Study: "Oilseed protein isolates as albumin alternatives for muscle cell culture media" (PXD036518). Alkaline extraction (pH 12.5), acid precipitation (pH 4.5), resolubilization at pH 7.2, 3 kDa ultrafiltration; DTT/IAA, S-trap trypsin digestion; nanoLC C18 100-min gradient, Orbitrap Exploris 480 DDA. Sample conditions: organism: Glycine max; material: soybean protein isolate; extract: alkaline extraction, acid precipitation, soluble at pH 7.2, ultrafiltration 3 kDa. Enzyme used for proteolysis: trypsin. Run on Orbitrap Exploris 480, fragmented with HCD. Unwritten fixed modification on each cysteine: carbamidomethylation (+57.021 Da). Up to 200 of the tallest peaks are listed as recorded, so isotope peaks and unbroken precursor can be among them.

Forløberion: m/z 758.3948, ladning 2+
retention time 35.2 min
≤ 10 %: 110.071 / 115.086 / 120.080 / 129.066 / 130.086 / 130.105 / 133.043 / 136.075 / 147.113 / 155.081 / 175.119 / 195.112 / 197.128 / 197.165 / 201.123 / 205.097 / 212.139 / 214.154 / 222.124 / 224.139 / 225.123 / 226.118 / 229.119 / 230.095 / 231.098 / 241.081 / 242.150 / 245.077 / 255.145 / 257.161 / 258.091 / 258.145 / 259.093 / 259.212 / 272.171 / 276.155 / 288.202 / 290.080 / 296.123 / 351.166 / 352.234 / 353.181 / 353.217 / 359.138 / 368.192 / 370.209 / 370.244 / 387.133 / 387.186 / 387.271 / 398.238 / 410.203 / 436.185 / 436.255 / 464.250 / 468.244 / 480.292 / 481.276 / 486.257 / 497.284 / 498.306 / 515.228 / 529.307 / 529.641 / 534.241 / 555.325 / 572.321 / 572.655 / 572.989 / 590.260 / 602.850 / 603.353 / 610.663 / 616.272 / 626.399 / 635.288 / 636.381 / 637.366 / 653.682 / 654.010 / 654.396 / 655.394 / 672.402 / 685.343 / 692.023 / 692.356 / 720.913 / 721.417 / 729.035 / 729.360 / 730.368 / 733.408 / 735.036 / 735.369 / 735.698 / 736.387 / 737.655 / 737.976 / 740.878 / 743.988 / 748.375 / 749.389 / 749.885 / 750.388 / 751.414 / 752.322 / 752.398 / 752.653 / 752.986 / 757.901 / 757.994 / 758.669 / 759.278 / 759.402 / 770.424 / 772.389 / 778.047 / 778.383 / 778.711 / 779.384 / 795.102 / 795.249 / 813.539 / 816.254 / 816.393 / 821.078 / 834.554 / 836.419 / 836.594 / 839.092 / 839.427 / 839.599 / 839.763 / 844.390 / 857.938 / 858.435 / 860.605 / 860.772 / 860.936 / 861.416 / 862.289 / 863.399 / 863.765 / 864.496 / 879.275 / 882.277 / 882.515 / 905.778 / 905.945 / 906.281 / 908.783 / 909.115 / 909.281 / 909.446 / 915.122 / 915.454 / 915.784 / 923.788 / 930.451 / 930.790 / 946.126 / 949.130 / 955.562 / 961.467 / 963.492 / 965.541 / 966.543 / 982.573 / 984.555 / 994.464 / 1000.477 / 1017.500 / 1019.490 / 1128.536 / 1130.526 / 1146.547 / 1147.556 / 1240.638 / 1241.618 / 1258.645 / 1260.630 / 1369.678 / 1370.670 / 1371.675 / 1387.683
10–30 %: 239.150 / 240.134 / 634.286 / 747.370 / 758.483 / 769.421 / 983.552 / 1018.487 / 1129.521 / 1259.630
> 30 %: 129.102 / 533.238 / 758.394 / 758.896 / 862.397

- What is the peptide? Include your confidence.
  KQLQGVN(deam)LTPCEK
ID confidence: confident

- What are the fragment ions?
  758.394 p 2+, 533.238 y4, 129.102 y1-H2O, 862.397 y7, 758.896 p 2+ isotope, 1259.630 y11, 1018.487 y9, 747.370 y6, 240.134 b2-NH3, 634.286 y5, 983.552 b9, 239.150 b2-H2O, 769.421 b7, 1129.521 y10-NH3, 654.396 b6, 370.244 b3, 1146.547 y10, 534.241 y4 isotope, 387.133 int. PCE, 749.885 p-NH3 2+, 1260.630 y11 isotope, 147.113 y1, 257.161 b2, 242.150 int. QL, 863.399 y7 isotope, 749.389 p-H2O 2+, 436.185 y3, 258.091 int. PC, 258.145 y2-H2O, 1370.670 y12-NH3, 276.155 y2, 961.467 y8, 1019.490 y9 isotope, 965.541 b9-H2O, 481.276 b4-NH3, 1387.683 y12, 201.123 int. N(deam)L-CO, 1369.678 b12, 352.234 b3-H2O, 1128.536 y10-H2O, 984.555 b9 isotope, 685.343 b12 2+, 515.228 y4-H2O, 637.366 b6-NH3, 759.402 p 2+ 2nd isotope, 353.217 b3-NH3, 729.360 y6-H2O, 748.375 y6 isotope, 130.086 y1-NH3, 844.390 y7-H2O, 750.388 p-NH3 2+ isotope, 133.043 C(cam) immonium, 966.543 b9-H2O isotope, 214.154 int. QL-CO, 635.288 y5 isotope, 498.306 b4, 230.095 int. PC-CO, 229.119 int. N(deam)L, 1130.526 y10-NH3 isotope, 398.238 int. LQGV, 626.399 a6, 1371.675 y12-NH3 isotope, 290.080 int. CE, 1147.556 y10 isotope, 259.093 int. PC isotope, 130.105 y1-H2O isotope, 770.424 b7 isotope, 1241.618 y11-H2O, 751.414 b7-H2O, 730.368 y6-H2O isotope, 1240.638 b11, 370.209 int. QLQ, 555.325 b5, 864.496 b8-H2O, 1000.477 y9-H2O, 480.292 b4-H2O, 359.138 int. TPC, 752.398 b7-NH3, 616.272 y5-H2O, 955.562 a9, 655.394 b6 isotope, 636.381 b6-H2O